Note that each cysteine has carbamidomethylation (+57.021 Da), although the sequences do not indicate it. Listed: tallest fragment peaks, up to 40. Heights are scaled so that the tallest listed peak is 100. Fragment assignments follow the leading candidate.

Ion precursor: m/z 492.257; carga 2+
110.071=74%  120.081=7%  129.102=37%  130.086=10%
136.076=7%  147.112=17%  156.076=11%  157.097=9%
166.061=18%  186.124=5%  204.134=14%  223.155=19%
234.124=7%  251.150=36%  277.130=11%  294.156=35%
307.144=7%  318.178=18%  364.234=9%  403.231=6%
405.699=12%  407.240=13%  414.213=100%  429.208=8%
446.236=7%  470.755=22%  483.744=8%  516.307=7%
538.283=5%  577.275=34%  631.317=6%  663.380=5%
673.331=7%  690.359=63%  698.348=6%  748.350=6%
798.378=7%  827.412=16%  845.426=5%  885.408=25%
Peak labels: 110.071 = H immonium; 129.102 = a1; 130.086 = y1-NH3; 147.112 = y1; 157.097 = b1; 186.124 = y2-H2O; 204.134 = y2; 223.155 = internal HL-CO; 251.150 = internal HL; 294.156 = b2; 318.178 = y3; 405.699 = y7-NH3²⁺; 407.240 = b3; 414.213 = y7²⁺; 429.208 = y4-NH3; 446.236 = y4; 483.744 = precursor-NH3²⁺; 538.283 = b4; 577.275 = y5; 673.331 = y6-NH3; 690.359 = y6; 827.412 = y7
Candidates, best first:
- [Carbamyl]-IHLMQNGK (confidence 90%)
Mods: carbamylation on the N-terminus | Chemical formula: C41H70N14O12S | Explained intensity: 76% | Bond coverage: 7 of 7 | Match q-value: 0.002 | Precursor neutral mass: 982.499 Da | Order not shown by the fragments: none

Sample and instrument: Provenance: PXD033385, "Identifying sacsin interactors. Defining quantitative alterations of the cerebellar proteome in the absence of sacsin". Species in the dataset: Homo sapiens and Mus musculus. The sample: strain: C57BL/6; material: cerebellum; genotype: Sacs knockout; extract: whole tissue lysate (8 M urea); method: Orbitrap Exploris 480. Digestion was done with trypsin. Method used for fragmentation: HCD.